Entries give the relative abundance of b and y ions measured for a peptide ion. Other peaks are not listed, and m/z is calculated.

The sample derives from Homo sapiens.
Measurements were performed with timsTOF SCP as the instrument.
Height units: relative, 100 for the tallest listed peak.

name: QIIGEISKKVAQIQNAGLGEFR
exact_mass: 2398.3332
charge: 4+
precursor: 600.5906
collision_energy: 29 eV
|| peak_mz || relative abundance || ion ||
|| 242.150 || 58 || b2 ||
|| 311.171 || 41 || y5++ ||
|| 322.187 || 69 || y2 ||
|| 355.234 || 43 || b3 ||
|| 375.201 || 51 || y7++ ||
|| 451.230 || 34 || y3 ||
|| 496.251 || 30 || y9++ ||
|| 499.306 || 48 || b9++ ||
|| 508.251 || 84 || y4 ||
|| 541.298 || 14 || b5 ||
|| 621.336 || 19 || y5 ||
|| 648.388 || 41 || b12++ ||
|| 654.382 || 30 || b6 ||
|| 678.357 || 100 || y6 ||
|| 749.394 || 13 || y7 ||
|| 765.923 || 32 || y14++ ||
|| 768.959 || 46 || b14++ ||
|| 825.981 || 44 || b15++ ||
|| 863.437 || 34 || y8 ||
$$$$

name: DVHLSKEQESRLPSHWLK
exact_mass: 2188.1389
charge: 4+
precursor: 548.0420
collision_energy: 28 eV
|| peak_mz || relative abundance || ion ||
|| 260.197 || 100 || y2 ||
|| 352.162 || 62 || b3 ||
|| 384.214 || 62 || y6++ ||
|| 405.211 || 45 || b7++ ||
|| 446.276 || 16 || y3 ||
|| 465.246 || 38 || b4 ||
|| 469.241 || 61 || b8++ ||
|| 518.806 || 82 || y8++ ||
|| 552.278 || 36 || b5 ||
|| 562.322 || 95 || y9++ ||
|| 577.278 || 45 || b10++ ||
|| 583.335 || 33 || y4 ||
|| 626.844 || 45 || y10++ ||
|| 655.328 || 50 || b11++ ||
|| 670.367 || 48 || y5 ||
|| 680.373 || 43 || b6 ||
|| 690.873 || 51 || y11++ ||
|| 755.394 || 49 || y12++ ||
|| 767.420 || 28 || y6 ||
|| 819.442 || 38 || y13++ ||
|| 862.958 || 40 || y14++ ||
|| 872.442 || 81 || b15++ ||
$$$$

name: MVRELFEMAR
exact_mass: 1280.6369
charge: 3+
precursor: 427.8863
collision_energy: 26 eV
|| peak_mz || relative abundance || ion ||
|| 246.156 || 27 || y2 ||
|| 377.197 || 70 || y3 ||
|| 387.217 || 60 || b3 ||
|| 506.239 || 76 || y4 ||
|| 516.260 || 57 || b4 ||
|| 575.805 || 100 || y9++ ||
|| 629.344 || 23 || b5 ||
|| 653.308 || 61 || y5 ||
|| 776.412 || 69 || b6 ||
$$$$

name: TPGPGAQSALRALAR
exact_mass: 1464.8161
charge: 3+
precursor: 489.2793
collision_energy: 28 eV
|| peak_mz || relative abundance || ion ||
|| 246.156 || 19 || y2 ||
|| 353.182 || 22 || b4 ||
|| 359.240 || 45 || y3 ||
|| 385.753 || 16 || y7++ ||
|| 429.269 || 26 || y8++ ||
|| 430.277 || 29 || y4 ||
|| 493.299 || 32 || y9++ ||
|| 528.817 || 34 || y10++ ||
|| 557.328 || 33 || y11++ ||
|| 586.378 || 22 || y5 ||
|| 605.854 || 57 || y12++ ||
|| 634.365 || 100 || y13++ ||
|| 682.891 || 14 || y14++ ||
|| 699.462 || 24 || y6 ||
|| 770.500 || 36 || y7 ||
$$$$

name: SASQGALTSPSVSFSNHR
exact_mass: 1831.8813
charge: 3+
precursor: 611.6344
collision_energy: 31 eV
|| peak_mz || relative abundance || ion ||
|| 246.108 || 87 || b3 ||
|| 312.178 || 81 || y2 ||
|| 431.188 || 91 || b5 ||
|| 502.226 || 43 || b6 ||
|| 513.253 || 47 || y4 ||
|| 515.757 || 100 || y9++ ||
|| 559.273 || 73 || y10++ ||
|| 660.321 || 50 || y5 ||
|| 666.339 || 59 || y12++ ||
|| 747.353 || 83 || y6 ||
|| 803.389 || 46 || b9 ||
|| 873.432 || 69 || y17++ ||
|| 933.454 || 69 || y8 ||
|| 1030.506 || 71 || y9 ||
$$$$

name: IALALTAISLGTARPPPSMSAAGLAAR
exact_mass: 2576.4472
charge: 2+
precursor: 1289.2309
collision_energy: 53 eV
|| peak_mz || relative abundance || ion ||
|| 246.156 || 23 || y2 ||
|| 298.213 || 41 || b3 ||
|| 369.250 || 100 || b4 ||
|| 482.334 || 40 || b5 ||
|| 487.299 || 29 || y5 ||
|| 558.336 || 38 || y6 ||
|| 583.381 || 41 || b6 ||
|| 629.373 || 63 || y7 ||
|| 654.419 || 55 || b7 ||
|| 767.503 || 37 || b8 ||
|| 847.445 || 38 || y9 ||
|| 934.477 || 31 || y10 ||
|| 967.619 || 17 || b10 ||
|| 1031.530 || 38 || y11 ||
|| 1225.636 || 18 || y13 ||
$$$$

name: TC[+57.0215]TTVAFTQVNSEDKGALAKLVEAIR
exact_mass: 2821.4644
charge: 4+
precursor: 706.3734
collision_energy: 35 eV
|| peak_mz || relative abundance || ion ||
|| 262.086 || 80 || b2 ||
|| 359.240 || 19 || y3 ||
|| 363.133 || 43 || b3 ||
|| 464.181 || 20 || b4 ||
|| 488.283 || 61 || y4 ||
|| 542.348 || 38 || y10++ ||
|| 563.249 || 35 || b5 ||
|| 587.351 || 100 || y5 ||
|| 700.435 || 68 || y6 ||
|| 756.941 || 17 || y14++ ||
|| 781.355 || 17 || b7 ||
|| 828.530 || 80 || y7 ||
|| 857.478 || 57 || y16++ ||
|| 882.403 || 20 || b8 ||
|| 899.567 || 43 || y8 ||
|| 907.013 || 31 || y17++ ||
|| 1021.566 || 33 || y19++ ||
|| 1140.710 || 41 || y11 ||
|| 1180.153 || 71 || y22++ ||
$$$$

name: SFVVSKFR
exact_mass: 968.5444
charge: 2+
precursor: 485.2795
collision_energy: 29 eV
|| peak_mz || relative abundance || ion ||
|| 235.108 || 56 || b2 ||
|| 322.187 || 25 || y2 ||
|| 334.176 || 38 || b3 ||
|| 433.245 || 40 || b4 ||
|| 450.282 || 39 || y3 ||
|| 520.277 || 30 || b5 ||
|| 537.314 || 100 || y4 ||
|| 636.383 || 74 || y5 ||
|| 735.451 || 48 || y6 ||
|| 795.440 || 29 || b7 ||
|| 882.520 || 32 || y7 ||
$$$$